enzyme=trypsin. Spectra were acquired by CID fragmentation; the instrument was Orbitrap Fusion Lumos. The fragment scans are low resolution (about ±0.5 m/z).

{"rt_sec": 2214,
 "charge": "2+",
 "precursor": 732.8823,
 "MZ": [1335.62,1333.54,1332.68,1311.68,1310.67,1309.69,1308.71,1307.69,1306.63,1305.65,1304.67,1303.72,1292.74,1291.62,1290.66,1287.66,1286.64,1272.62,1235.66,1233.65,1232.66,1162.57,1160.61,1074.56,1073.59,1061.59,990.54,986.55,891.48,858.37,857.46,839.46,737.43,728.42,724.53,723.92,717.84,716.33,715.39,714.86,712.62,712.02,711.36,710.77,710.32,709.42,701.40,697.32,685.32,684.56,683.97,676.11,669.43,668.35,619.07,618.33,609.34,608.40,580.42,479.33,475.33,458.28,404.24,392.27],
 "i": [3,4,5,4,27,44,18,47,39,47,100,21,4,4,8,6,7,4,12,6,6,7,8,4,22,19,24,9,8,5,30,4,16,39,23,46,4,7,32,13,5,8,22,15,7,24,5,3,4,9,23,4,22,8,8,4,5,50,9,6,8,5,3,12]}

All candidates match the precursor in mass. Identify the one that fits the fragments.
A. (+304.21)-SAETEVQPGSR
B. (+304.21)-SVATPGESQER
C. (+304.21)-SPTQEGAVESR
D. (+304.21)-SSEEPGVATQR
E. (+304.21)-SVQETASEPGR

Result: D, (+304.21)-SSEEPGVATQR. Compare the matched b and y ions: 3 for A, 3 for B, 5 for C, 15 for D and 7 for E.

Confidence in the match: secure
Interpreted peaks: 608.40: b3; 723.92: precursor-H2O²⁺; 728.42: y7; 857.46: y8; 990.54: b7; 709.42: a4; 711.36: y7-NH3; 1073.59: y10; 1061.59: b8; 737.43: b4; 392.27: b1; 580.42: a3; 986.55: y9; 891.48: b6; 1290.66: b10; 475.33: y4; 1162.57: b9; 479.33: b2; 858.37: y8 iso1; 458.28: y4-NH3; 609.34: b3 iso1; 1291.62: b10 iso1; 1074.56: y10 iso1; 1272.62: b10-H2O; 839.46: y8-H2O; 404.24: y3